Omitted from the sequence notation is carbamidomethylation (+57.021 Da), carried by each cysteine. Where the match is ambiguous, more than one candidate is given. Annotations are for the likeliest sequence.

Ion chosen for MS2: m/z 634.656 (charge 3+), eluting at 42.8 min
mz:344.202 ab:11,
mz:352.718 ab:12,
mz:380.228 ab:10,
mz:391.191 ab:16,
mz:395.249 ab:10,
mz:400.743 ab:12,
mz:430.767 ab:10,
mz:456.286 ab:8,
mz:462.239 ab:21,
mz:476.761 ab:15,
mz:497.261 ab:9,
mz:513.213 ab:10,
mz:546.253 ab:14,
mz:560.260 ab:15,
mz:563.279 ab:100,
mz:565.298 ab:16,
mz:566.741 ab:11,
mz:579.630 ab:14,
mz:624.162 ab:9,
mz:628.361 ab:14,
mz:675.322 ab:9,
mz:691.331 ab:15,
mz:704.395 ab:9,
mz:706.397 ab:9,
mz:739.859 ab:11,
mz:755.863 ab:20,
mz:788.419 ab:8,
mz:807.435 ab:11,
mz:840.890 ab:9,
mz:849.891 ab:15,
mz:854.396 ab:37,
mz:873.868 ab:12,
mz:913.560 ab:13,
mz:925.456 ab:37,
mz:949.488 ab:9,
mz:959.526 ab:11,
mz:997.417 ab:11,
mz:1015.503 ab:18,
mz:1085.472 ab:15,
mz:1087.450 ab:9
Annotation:
y(3) +SER 391.191
y(4) +A 462.239
y(5) +T 563.279
y(6) +Q 691.331
y(7) +Y 854.396
y(9) +AC 1085.472
b(6) 704.395
y(5)-17 546.253
y(8)-17 997.417
y(13)-18^2 755.863
Putative IDs: {"FLITQTIACYQTASER": 0.90}
PTMs: only the fixed ones; Calculated mass: 1900.9353 Da; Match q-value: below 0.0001; Protein match: Phosphoglycerol transferase MdoB (SAMN05444388_1256, A0A1M6Y1X4); Location: 630-645

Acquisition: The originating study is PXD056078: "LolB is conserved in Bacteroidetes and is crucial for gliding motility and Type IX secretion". Organism: Flavobacterium johnsoniae. Digestion: trypsin. The data come from timsTOF Pro.